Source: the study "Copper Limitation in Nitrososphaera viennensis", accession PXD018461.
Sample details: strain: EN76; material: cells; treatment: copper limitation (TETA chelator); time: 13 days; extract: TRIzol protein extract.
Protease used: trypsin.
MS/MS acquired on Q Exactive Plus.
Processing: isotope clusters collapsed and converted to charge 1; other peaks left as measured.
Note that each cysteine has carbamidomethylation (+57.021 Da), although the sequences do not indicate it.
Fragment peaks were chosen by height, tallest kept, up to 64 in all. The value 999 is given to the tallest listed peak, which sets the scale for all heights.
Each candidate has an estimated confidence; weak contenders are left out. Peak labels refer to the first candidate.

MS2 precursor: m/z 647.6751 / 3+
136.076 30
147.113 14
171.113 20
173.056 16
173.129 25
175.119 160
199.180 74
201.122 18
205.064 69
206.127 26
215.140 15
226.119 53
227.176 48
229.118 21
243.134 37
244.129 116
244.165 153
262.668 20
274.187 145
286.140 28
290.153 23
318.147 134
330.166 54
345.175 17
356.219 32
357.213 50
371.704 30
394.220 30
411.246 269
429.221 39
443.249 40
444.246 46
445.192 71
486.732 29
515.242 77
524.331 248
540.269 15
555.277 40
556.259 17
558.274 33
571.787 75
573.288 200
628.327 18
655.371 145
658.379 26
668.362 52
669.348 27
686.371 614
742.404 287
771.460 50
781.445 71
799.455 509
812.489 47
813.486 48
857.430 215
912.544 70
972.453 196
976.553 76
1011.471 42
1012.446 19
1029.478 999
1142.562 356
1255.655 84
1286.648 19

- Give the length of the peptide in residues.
  17 residues long.

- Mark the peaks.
  175.12 -> y_1 +R, 274.19 -> y_2 +V, 411.25 -> y_3 +H, 206.13 -> y_3++, 524.33 -> y_4 +L, 262.67 -> y_4++, 655.37 -> y_5 +M, 742.40 -> y_6 +S, 371.70 -> y_6++, 857.43 -> y_7 +D, 429.22 -> y_7++, 972.45 -> y_8 +D, 486.73 -> y_8++, 1029.48 -> y_9 +G, 515.24 -> y_9++, 1142.56 -> y_10 +L, 571.79 -> y_10++, 1255.66 -> y_11 +L, 628.33 -> y_11++, 244.13 -> b_2 +KD, 345.18 -> b_3 +T, 444.25 -> b_4 +V, 573.29 -> b_5 +E, 686.37 -> b_6 +I, 799.46 -> b_7 +L, 912.54 -> b_8 +L, 1286.65 -> b_12, 394.22 -> y_3-NH3, 1011.47 -> y_9-H2O, 1012.45 -> y_9-NH3, 226.12 -> b_2-H2O, 555.28 -> b_5-H2O, 556.26 -> b_5-NH3, 668.36 -> b_6-H2O, 669.35 -> b_6-NH3, 781.45 -> b_7-H2O, 658.38 -> a_6, 771.46 -> a_7, 171.11 -> internal-LG, 173.06 -> internal-GD, 173.13 -> internal-TV-CO, 199.18 -> internal-IL-CO, 201.12 -> internal-TV, 215.14 -> internal-EI-CO, 227.18 -> internal-IL, 229.12 -> internal-VE, 243.13 -> internal-EI, 286.14 -> internal-LGD, 330.17 -> internal-TVE, 356.22 -> internal-EIL, 443.25 -> internal-TVEI, 445.19 -> internal-DTVE

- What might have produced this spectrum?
  KDTVEILLGDDSMLHVR
Conf.: high, 99%

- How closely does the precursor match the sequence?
  Theoretical m/z 647.6752; mass error -0.1 ppm.

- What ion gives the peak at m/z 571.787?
  The ion observed at m/z 571.787 is y_10++. It represents the last 10 residues (LGDDSMLHVR), charge 2+.

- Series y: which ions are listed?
  y1, y2, y3, y4, y5, y6, y7, y8, y9, y10 and y11.

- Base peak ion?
  For m/z 1029.478, the assignment is y_9: the last 9 residues (GDDSMLHVR), charge 1+.